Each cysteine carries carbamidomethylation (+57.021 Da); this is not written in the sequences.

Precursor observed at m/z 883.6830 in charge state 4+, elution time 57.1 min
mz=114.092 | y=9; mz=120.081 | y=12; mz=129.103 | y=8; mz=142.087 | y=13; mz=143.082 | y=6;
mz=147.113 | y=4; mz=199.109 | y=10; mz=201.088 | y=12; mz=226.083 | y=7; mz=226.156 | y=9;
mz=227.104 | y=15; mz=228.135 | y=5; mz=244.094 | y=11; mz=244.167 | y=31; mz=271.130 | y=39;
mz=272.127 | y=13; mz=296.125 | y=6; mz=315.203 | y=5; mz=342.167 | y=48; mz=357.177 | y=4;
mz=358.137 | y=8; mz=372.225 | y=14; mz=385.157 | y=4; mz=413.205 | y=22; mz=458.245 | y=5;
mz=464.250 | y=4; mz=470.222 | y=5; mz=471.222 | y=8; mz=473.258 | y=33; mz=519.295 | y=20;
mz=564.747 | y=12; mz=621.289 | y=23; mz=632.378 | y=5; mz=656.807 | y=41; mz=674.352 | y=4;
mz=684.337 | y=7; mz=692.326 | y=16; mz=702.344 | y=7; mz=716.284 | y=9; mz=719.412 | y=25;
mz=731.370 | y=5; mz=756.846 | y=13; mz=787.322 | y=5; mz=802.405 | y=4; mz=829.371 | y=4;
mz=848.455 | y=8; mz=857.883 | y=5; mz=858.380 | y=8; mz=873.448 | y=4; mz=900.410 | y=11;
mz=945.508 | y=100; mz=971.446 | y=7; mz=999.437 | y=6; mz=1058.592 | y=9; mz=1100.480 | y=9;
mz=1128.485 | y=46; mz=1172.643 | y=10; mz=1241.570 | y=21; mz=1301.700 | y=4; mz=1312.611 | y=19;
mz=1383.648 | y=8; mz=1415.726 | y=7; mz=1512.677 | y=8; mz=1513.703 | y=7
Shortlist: {"(ac)-VEAAGEDERELAAEMAAAFLNENLPESIFGAPK": "almost certain"}
Calculated monoisotopic mass: 3530.6875 Da; Error: +4.3 ppm; Matched intensity: 89%; Protein match: Splicing factor 3B subunit 3 (SF3B3, Q15393); Residues whose order the peaks leave open: E6-R9, M15-A16, A17-L20, N21-E22
Peaks accounted for:
114.092: a1+
120.081: Imm-F
129.103: y1-H2O+
142.087: b1+
143.082: internal-AA
147.113: y1+
199.109: internal-PE-CO
201.088: internal-EA
226.083: internal-NE-H2O
226.156: y2-H2O+
227.104: internal-PE
228.135: internal-LN
244.094: internal-NE
244.167: y2+
271.130: b2+
272.127: internal-EAA
315.203: y3+
342.167: b3+
357.177: internal-LNE
358.137: internal-NEN
372.225: y4+
413.205: b4+
464.250: y9-H2O++
470.222: b5+
471.222: internal-LNEN
473.258: y9++
519.295: y5+
564.747: b10++
621.289: b11++
632.378: y6+
656.807: b12++
692.326: b13++
719.412: y7+
756.846: b14++
848.455: y8+
857.883: b16++
858.380: b16++ 13C
945.508: y9+
971.446: a9+
999.437: b9+
1058.592: y10+
1128.485: b10+
1172.643: y11+
1241.570: b11+
1312.611: b12+
1383.648: b13+
1415.726: y13+
1512.677: b14+

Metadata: The sample under study is from Homo sapiens. Fragment ions were generated by HCD.